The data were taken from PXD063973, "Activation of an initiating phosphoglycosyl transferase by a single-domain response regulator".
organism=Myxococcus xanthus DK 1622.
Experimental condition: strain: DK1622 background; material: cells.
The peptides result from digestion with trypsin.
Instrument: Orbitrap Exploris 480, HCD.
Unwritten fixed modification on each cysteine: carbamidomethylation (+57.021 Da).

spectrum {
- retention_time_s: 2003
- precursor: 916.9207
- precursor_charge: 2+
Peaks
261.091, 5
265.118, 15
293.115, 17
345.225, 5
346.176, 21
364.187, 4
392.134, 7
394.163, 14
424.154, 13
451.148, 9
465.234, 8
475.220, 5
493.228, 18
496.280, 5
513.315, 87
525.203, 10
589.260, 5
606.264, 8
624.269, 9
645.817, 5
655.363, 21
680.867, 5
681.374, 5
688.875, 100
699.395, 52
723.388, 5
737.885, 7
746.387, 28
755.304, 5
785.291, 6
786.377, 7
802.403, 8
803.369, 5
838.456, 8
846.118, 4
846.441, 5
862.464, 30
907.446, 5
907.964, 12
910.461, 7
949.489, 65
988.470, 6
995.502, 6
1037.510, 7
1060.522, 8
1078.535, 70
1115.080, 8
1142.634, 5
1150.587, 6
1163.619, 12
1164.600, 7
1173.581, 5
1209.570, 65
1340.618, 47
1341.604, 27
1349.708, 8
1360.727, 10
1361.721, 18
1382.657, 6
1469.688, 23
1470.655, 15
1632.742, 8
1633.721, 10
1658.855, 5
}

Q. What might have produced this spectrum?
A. {"VTYEMMESYWPAVAR": "99%"}

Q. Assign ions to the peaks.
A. 261.091 is EM internal, 265.118 is TY internal, 293.115 is YE internal, 345.225 is y3, 346.176 is b3-H2O, 364.187 is b3, 392.134 is EMM internal, 394.163 is TYE internal, 424.154 is YEM internal, 465.234 is a4, 475.220 is b4-H2O, 493.228 is b4, 496.280 is y5-NH3, 513.315 is y5, 525.203 is TYEM internal, 606.264 is b5-H2O, 624.269 is b5, 699.395 is y6, 755.304 is b6, 862.464 is y7, 949.489 is y8, 1060.522 is y9-H2O, 1078.535 is y9, 1209.570 is y10, 1340.618 is y11, 1632.742 is y13

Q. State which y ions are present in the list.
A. y3, y5, y6, y7, y8, y9, y10, y11 and y13.

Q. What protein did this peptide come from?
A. RibD domain protein (MXAN_6138, Q1CZA3), residues 46 to 60; it is shared, with other genes numbering 1.